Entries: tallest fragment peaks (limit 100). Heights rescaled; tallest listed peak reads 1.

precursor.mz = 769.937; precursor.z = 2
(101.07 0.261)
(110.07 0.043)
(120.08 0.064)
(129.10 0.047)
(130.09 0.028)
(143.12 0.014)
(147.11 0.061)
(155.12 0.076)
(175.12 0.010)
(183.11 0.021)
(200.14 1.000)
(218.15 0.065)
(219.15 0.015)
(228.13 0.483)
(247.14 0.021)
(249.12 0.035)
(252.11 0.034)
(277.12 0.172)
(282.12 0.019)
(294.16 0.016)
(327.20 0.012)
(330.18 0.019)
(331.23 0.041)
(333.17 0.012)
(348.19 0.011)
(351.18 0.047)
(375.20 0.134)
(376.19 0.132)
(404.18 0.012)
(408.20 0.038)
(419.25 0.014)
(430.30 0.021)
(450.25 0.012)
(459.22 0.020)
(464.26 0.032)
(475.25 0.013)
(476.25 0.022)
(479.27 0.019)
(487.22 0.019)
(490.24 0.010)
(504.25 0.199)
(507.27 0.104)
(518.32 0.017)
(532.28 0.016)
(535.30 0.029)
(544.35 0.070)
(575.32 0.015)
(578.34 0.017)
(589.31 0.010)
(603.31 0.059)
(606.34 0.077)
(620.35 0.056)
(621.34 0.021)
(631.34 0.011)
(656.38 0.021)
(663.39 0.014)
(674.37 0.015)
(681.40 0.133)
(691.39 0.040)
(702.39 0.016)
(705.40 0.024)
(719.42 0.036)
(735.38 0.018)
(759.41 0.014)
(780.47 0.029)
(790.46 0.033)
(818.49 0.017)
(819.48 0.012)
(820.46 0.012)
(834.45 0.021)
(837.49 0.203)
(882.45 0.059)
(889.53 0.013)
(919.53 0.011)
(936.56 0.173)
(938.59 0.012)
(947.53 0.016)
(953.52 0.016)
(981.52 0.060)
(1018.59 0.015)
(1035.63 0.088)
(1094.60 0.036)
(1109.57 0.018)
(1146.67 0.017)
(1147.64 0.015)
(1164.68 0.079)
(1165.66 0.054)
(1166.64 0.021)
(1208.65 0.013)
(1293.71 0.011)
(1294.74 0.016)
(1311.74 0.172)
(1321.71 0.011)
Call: (cam)-AVFEVVGVHNVLAK
Probability correct: 70%
Next best: none in contention
Fragment annotation: a2 200.14, b2 228.13, a1 101.07, y8 837.49, b4 504.25, y9 936.56, FE internal 277.12, y12 1311.74, b3 375.20, y6 681.40, VFE internal 376.19, y10 1035.63, y11 1164.68, y5 544.35, y2 218.15, imm F 120.08, y1 147.11, b5 603.31, y1-H2O 129.10, VHN internal 351.18, imm H 110.07, y3 331.23, GVHN internal 408.20, FE-CO internal 249.12, HN internal 252.11, HNVL internal 464.26, y7 780.47, y1-NH3 130.09, a4 476.25, y12^2+ 656.38, VF internal 247.14, y4 430.30, b10 1109.57, y10^2+ 518.32, y11-H2O 1146.67, GVH internal 294.16, b6 702.39, VF-CO internal 219.15, y11-NH3 1147.64, b7 759.41, VFEV internal 475.25, b11 1208.65, VHNV internal 450.25, NVL internal 327.20, y8-NH3 820.46, y9-NH3 919.53

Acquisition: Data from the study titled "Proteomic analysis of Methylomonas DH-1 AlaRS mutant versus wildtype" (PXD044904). Species sampled: Methylomonas sp. Sample conditions: strain: DH-1; material: cells; medium: nitrate mineral salts medium with 20% methane. Enzyme used for proteolysis: trypsin. MS/MS on Q Exactive Plus, fragmentation by HCD.